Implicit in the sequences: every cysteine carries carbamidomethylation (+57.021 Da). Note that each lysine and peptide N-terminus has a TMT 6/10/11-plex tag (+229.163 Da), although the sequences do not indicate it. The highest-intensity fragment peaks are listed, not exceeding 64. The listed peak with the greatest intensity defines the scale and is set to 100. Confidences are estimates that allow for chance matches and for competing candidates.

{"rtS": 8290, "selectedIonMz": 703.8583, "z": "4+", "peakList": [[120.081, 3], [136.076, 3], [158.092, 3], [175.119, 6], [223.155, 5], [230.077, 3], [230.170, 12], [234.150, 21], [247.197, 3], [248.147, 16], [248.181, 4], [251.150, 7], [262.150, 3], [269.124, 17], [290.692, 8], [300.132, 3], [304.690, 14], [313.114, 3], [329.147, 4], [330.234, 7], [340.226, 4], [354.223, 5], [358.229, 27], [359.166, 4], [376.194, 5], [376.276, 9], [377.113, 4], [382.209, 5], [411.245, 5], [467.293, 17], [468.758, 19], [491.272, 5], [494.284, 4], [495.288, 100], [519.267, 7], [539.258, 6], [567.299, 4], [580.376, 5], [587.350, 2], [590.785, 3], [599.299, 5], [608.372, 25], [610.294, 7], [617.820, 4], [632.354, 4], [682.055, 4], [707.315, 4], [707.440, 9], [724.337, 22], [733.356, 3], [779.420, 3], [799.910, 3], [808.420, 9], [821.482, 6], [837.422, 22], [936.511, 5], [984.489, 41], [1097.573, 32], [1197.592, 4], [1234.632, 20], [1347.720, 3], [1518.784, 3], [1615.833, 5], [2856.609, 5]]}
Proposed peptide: QHIVNDM(+15.99)NPGNLHLFINAYNSR - secure, 99%
Modifications: oxidation on M7; Elemental formula: C120[13C]4H191N36[15N]O36S; Monoisotopic mass: 2811.4078 Da; Share of listed intensity explained: 87%; Protein: Protein NDRG1 (NDRG1, Q92597); Residues: 213-234; Organism: Homo sapiens; Precursor neutral mass: 2811.404 Da
Marked peaks: 175.119 [y1] | 262.150 [y2] | 376.194 [y3] | 539.258 [y4] | 610.294 [y5] | 724.337 [y6] | 837.422 [y7] | 984.489 [y8] | 1097.573 [y9] | 1234.632 [y10] | 617.820 [y10++] | 1347.720 [y11] | 1518.784 [y13] | 1615.833 [y14] | 808.420 [y14++] | 358.229 [b1] | 495.288 [b2] | 248.147 [b2++] | 608.372 [b3] | 304.690 [b3++] | 707.440 [b4] | 354.223 [b4++] | 821.482 [b5] | 411.245 [b5++] | 936.511 [b6] | 468.758 [b6++] | 1197.592 [b8] | 599.299 [b8++] | 733.356 [b11++] | 158.092 [y1-NH3] | 359.166 [y3-NH3] | 707.315 [y6-NH3] | 799.910 [y14-NH3++] | 590.785 [b8-NH3++] | 330.234 [a1] | 467.293 [a2] | 580.376 [a3] | 223.155 [HI-CO internal] | 230.077 [ND internal] | 251.150 [HI internal] | 269.124 [NPG internal] | 329.147 [VND internal] | 377.113 [NDM(+15.99) internal] | 382.209 [PGNL internal] | 519.267 [PGNLH internal] | 632.354 [PGNLHL internal] | 120.081 [imm(F)] | 136.076 [imm(Y)] | 230.170 [whole tag]

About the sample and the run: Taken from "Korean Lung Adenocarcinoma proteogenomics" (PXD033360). Sample origin: Homo sapiens. Recorded for this sample: material: lung tissue; clinical group: never-smoker lung adenocarcinoma without EGFR or ALK alteration; extract: tryptic peptides, high-pH reversed-phase fraction, global proteome; fraction: 12. For digestion, trypsin was used. Run on Q Exactive, fragmented with HCD.